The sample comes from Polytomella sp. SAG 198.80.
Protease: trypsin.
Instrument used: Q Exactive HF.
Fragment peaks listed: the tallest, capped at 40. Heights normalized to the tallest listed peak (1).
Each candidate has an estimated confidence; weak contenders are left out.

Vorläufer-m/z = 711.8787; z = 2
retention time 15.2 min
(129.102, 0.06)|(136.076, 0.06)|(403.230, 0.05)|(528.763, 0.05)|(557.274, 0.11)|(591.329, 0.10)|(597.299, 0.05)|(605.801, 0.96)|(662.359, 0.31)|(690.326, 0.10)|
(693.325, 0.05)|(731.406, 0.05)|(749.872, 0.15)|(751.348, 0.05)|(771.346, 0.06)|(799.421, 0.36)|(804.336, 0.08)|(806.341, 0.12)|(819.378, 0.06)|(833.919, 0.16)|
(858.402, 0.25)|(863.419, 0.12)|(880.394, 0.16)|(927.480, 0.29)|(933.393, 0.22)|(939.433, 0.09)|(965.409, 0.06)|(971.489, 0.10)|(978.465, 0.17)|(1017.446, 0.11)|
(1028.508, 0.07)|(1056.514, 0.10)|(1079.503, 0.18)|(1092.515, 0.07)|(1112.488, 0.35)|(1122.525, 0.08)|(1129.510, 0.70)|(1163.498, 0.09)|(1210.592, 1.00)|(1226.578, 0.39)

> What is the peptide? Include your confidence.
{"VLPGEGAHATFAPR": "99%"}

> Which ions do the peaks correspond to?
591.329 y5; 662.359 y6 +A; 799.421 y7 +H; 927.480 y9 +GA; 1056.514 y10 +E; 528.763 y10^2+; 557.274 y11^2+ +G; 1210.592 y12 +P; 605.801 y12^2+

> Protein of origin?
Glucokinase (PPAR00522_LOCUS4060, A0A7S0UVV6, Polytomella parva), residues 209 to 222; it is shared, with other genes numbering 1.